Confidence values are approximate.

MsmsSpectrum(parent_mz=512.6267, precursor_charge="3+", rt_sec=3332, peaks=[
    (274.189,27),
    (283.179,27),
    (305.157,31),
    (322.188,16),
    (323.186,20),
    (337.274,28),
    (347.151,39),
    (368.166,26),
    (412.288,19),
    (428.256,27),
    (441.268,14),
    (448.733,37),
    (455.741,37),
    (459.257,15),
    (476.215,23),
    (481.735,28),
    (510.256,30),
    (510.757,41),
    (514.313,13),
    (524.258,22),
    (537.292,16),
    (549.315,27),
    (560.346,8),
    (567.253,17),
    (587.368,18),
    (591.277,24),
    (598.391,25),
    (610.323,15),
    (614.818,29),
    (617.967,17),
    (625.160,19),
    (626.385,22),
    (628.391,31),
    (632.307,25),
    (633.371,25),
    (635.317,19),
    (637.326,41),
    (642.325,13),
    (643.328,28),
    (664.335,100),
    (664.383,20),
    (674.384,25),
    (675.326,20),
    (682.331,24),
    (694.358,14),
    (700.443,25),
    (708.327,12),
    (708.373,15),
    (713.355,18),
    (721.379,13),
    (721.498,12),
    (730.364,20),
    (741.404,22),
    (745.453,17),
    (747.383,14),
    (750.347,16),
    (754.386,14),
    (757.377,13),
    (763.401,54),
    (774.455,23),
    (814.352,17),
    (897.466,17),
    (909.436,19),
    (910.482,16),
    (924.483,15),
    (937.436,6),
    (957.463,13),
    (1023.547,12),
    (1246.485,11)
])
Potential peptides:
  GKDVLLFVDNIFR (very strong, 99%)
Matched intensity: 26%
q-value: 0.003
Source protein: ATP synthase subunit beta (atpD, Q9A2V9)
Location: 310-322
Protein's organism: Caulobacter vibrioides
Termini: one end was not made by the enzyme
Order taken from the database: G1-L5, N10-I11, F12-R13
Interpreted peaks: 322.19 [y2+], 549.32 [y4+], 664.34 [y5+], 763.40 [y6+], 910.48 [y7+], 455.74 [y7++], 1023.55 [y8+], 626.39 [b6+], 305.16 [y2-NH3+], 428.26 [b8-NH3++], 598.39 [a6+], 441.27 [int. DVLL], 476.22 [int. FVDN]

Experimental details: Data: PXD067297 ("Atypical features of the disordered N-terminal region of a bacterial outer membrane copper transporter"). Material from Caulobacter vibrioides NA1000 was analysed. Sample details: strain: NA1000; medium: PYE. enzyme=trypsin. Recorded on timsTOF Pro.